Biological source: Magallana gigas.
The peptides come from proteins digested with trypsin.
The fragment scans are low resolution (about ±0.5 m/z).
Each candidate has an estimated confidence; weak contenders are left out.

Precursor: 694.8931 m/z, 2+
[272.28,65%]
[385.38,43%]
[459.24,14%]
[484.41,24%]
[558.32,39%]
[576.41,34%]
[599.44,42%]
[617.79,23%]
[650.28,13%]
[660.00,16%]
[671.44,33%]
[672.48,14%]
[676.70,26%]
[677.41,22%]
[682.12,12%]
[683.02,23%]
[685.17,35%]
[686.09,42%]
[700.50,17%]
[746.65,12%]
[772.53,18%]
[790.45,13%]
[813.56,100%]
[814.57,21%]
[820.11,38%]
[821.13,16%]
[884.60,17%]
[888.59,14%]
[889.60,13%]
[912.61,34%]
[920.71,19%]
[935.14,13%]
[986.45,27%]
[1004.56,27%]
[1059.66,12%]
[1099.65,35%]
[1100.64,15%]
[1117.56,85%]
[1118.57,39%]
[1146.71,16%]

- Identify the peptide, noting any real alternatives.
  * ELSFVLTDVIPR 99%

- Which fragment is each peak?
  272.28: y2
385.38: y3
459.24: b4-H2O
484.41: y4
558.32: b5-H2O
576.41: b5
599.44: y5
671.44: b6-H2O
672.48: b6-H2O M+1
686.09: precursor-H2O++
700.50: y6
772.53: b7-H2O
790.45: b7
813.56: y7
814.57: y7 M+1
912.61: y8
1004.56: b9
1059.66: y9
1099.65: b10-H2O
1100.64: b10-H2O M+1
1117.56: b10
1118.57: b10 M+1
1146.71: y10

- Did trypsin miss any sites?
  It has none.